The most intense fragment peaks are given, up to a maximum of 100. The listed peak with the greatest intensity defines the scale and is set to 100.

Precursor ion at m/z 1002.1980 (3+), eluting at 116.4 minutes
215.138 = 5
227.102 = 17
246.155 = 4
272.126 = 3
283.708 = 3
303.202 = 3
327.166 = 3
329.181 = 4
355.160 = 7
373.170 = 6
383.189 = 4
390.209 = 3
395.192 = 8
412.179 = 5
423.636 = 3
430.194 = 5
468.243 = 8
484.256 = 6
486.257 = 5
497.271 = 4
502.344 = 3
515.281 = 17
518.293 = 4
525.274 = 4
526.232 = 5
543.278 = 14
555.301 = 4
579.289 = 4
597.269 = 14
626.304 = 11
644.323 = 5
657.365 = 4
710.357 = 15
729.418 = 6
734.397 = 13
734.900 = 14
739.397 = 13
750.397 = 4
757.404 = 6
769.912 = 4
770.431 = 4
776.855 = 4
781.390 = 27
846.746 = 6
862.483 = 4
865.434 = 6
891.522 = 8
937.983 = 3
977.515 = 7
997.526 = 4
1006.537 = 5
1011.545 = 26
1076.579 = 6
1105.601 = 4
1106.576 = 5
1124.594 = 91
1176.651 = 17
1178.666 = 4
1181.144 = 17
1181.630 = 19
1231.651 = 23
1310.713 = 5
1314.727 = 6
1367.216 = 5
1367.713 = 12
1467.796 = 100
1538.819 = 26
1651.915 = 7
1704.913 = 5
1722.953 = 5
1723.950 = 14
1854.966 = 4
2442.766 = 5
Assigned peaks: 215.138 internal-TL, 227.102 internal-PE, 272.126 internal-DGV, 373.170 internal-DGVT, 395.192 internal-PEPA, 484.256 internal-PAMAL, 515.281 a6, 518.293 y4, 525.274 b6-H2O, 526.232 internal-PEPAM, 543.278 b6, 597.269 internal-PEPAMA, 626.304 b7-H2O, 644.323 b7, 657.365 y11²⁺, 729.418 a8, 734.397 y13²⁺, 734.900 y13²⁺ 13C, 739.397 b8-H2O, 757.404 b8, 769.912 y14²⁺, 891.522 y7, 1006.537 y8, 1011.545 y19²⁺, 1124.594 y21²⁺, 1176.651 y10, 1181.144 y22²⁺, 1231.651 y23²⁺, 1367.216 y26²⁺, 1367.713 y26²⁺ 13C, 1467.796 y13, 1538.819 y14, 1651.915 y15, 1704.913 y16-H2O, 1722.953 y16
Putative peptide: TGLDGVTLPEPAMALAPGHAVDFLIETLR (98%)
Molecular formula: C135H218N34O41S; Theoretical neutral mass: 3003.5739 Da; Bond coverage: 14 of 28; Protein: Purine nucleosidase (Pden_4001, A1B973); Residues: 85-113; Species: Paracoccus denitrificans; Measured neutral mass: 3003.572 Da

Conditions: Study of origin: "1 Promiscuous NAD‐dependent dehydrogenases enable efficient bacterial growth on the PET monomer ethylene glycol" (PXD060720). The sample was taken from Paracoccus denitrificans SD1. Conditions of this sample: material: cells. Proteins were digested with trypsin. MS2 spectra: HCD, acquired on Orbitrap Exploris 480.